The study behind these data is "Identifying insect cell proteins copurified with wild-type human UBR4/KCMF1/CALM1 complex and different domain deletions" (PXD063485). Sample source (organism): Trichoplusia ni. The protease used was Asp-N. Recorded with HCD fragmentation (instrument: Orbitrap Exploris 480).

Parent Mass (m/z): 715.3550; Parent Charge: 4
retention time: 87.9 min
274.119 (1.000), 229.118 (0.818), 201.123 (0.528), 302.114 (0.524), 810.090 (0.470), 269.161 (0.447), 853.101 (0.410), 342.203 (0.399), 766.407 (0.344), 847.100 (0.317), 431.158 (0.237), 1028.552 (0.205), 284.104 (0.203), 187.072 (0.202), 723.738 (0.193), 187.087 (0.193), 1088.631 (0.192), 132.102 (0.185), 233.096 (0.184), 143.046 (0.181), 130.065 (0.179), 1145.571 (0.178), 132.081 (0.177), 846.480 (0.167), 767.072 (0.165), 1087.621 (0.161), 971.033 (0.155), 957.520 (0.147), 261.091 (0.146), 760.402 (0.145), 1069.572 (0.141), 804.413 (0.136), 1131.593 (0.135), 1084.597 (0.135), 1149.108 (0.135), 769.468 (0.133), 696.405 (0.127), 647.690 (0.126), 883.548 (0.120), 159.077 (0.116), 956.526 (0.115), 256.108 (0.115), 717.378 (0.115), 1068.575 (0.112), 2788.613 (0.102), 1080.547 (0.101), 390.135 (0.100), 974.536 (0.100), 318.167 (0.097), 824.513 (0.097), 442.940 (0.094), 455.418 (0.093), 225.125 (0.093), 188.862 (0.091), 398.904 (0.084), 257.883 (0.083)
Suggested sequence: DWEMELDTVSRKGKDEDKLNSLHL
Posterior probability: 90%
PTMs: none
Molecular formula: C122H196N34O43S
Calculated mass: 2857.3916 Da
Precursor mass error: -0.3 ppm
Share of listed intensity explained: 40%
Bond coverage: 9 of 23
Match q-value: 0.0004
Organism: Trichoplusia ni
Neutral mass: 2857.391 Da
Order taken from the database: D1-W2, L6-D15, E16-D17, L19-L22
Peak identities:
y1+	132.102
y2+	269.161
y6+	696.405
y7+	824.513
y9+	1068.575
y19++	1084.597
y20++	1149.108
y20+++	766.407
y21+++	810.090
y22+++	853.101
b2+	302.114
b3+	431.158
b2-H2O+	284.104
a2+	274.119
int(EME)	390.135
y9+ isotope	1069.572